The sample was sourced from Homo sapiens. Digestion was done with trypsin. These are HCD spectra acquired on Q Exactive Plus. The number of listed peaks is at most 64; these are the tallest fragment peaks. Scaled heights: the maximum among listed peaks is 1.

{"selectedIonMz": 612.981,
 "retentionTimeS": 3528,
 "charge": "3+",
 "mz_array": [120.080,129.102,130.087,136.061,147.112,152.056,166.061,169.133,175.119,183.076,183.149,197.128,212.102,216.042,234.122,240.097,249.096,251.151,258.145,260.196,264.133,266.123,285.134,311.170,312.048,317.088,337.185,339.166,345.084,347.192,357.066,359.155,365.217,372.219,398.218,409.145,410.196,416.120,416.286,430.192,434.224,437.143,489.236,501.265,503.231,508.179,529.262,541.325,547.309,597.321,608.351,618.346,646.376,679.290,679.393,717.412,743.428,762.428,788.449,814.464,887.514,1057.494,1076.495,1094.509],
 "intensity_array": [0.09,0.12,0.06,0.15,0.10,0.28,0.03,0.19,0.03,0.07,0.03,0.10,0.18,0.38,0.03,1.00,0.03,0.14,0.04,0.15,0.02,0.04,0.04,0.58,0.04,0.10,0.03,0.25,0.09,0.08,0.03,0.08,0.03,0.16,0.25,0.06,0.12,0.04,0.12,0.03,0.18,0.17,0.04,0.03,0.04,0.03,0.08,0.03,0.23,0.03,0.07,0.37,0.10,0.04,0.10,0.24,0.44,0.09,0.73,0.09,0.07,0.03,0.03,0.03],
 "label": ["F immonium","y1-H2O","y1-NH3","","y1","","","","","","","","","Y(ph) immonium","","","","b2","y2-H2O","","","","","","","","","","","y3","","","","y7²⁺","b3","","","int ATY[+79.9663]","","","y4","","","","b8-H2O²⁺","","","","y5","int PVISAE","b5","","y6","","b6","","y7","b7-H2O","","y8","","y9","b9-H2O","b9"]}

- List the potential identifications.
  IHFPLATY[+79.9663]APVISAEK
P(correct): 0.90
Alternatives: IHFPLAT[+79.9663]YAPVISAEK 0.10
Positional isomers that this scan does not fully resolve.